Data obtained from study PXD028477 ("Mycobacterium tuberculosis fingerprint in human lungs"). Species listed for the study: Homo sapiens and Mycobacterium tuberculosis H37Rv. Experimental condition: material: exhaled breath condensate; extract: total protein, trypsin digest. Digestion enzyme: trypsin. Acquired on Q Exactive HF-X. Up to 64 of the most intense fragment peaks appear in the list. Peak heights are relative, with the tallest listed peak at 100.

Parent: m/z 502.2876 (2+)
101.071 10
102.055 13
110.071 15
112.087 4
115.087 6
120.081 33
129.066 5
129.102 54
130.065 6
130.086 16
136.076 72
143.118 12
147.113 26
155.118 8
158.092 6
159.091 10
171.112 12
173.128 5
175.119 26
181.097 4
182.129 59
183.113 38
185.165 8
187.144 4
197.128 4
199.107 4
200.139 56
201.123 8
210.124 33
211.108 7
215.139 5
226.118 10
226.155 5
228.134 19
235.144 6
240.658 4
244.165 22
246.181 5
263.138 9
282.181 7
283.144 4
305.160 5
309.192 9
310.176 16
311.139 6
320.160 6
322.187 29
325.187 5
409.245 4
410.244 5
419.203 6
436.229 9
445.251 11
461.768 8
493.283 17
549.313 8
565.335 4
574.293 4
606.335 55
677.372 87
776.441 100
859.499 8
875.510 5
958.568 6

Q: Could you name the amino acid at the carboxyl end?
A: Arginine (R)

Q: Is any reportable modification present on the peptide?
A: No, there is none to report.

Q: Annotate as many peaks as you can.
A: 175.119 [y1], 322.187 [y2], 436.229 [y3], 549.313 [y4], 606.335 [y5], 677.372 [y6], 776.441 [y7], 875.510 [y8], 228.134 [b2], 158.092 [y1-NH3], 305.160 [y2-NH3], 419.203 [y3-NH3], 210.124 [b2-H2O], 211.108 [b2-NH3], 309.192 [b3-H2O], 310.176 [b3-NH3], 101.071 [a1], 200.139 [a2], 493.283 [parent-H2O++], 129.066 [internal AG], 143.118 [internal VA-CO], 171.112 [internal VA], 112.087 [imm R-NH3], 120.081 [imm F]

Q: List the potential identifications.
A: QVVAGLNFR
Reliability: 0.99